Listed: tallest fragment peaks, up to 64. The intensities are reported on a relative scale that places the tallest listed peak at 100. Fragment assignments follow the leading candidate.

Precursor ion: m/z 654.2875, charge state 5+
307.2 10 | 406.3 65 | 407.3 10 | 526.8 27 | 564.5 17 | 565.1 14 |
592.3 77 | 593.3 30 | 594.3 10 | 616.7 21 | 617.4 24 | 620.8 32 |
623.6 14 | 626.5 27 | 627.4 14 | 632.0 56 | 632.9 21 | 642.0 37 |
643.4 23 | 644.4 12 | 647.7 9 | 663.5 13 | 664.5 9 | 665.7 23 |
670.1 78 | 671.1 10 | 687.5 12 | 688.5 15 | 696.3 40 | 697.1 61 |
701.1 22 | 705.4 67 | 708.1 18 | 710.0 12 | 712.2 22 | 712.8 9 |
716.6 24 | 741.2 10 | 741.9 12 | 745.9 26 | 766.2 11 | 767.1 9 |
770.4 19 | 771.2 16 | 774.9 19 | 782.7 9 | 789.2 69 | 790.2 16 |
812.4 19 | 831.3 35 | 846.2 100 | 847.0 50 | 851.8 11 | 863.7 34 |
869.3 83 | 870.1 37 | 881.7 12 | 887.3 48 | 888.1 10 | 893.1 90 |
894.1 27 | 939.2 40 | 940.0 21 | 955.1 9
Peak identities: 307.2 [y(2)], 406.3 [y(3)], 592.3 [y(4)], 663.5 [y(5)], 632.0 [y(12)^2], 789.2 [b(15)^2], 831.3 [b(24)^3], 869.3 [b(25)^3], 893.1 [b(26)^3], 846.2 [b(16)^2 or y(15)^2], 939.2 [b(17)^2 or y(17)^2], 407.3 [y(3) iso1], 593.3 [y(4) iso1]
ID: ATVSGDHWDHGLNGENWEGKDGAGNAWVC[Carbamidomethyl]K - 90%
Monoisotopic mass: 3266.4224 Da
Mass error: -6.5 ppm
Matched intensity: 37%
Cleavages seen: 7 of 29
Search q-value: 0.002
Taxon: Chlamydomonas reinhardtii

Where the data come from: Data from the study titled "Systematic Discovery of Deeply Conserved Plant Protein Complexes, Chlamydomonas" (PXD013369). Organism: Chlamydomonas reinhardtii. Experimental condition: run type: fraction series; strain: UTEX 2337 (cell wall-less); material: whole cells; extract: nuclear extract (CelLytic PN kit); method: size exclusion fractionation (BioSep-SEC-s4000), Orbitrap Fusion; fraction: 34. The enzyme used for digestion was trypsin. The fragment scans are low resolution (about ±0.5 m/z).